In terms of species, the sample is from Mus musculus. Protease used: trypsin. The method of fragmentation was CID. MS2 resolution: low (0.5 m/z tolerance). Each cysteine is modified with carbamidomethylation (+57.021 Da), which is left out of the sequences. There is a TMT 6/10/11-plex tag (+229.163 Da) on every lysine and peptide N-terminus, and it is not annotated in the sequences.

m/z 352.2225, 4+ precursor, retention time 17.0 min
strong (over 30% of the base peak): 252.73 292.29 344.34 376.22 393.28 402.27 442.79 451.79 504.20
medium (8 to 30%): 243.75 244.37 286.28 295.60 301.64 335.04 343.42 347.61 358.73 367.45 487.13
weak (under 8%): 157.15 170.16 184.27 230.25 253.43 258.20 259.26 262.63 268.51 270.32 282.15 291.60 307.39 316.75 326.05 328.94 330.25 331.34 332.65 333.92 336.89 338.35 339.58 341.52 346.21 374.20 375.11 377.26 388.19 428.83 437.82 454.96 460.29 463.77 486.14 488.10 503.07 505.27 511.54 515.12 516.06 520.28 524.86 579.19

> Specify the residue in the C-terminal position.
Lysine (K)

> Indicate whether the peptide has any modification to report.
None to report.

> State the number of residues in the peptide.
Residue count: 8.

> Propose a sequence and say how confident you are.
HLVHSVQK, probability 0.99

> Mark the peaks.
  504.20 y2
  442.79 b6-H2O^2
  393.28 b5-H2O^2
  402.27 b5^2
  376.22 y1
  344.34 b7^3
  451.79 b6^2
  252.73 y2^2
  301.64 b6^3
  487.13 y2-NH3
  358.73 b4^2
  505.27 y2 M+1
  463.77 y6^2
  377.26 y1 M+1
  579.19 b3
  520.28 y7^2
  488.10 y2-NH3 M+1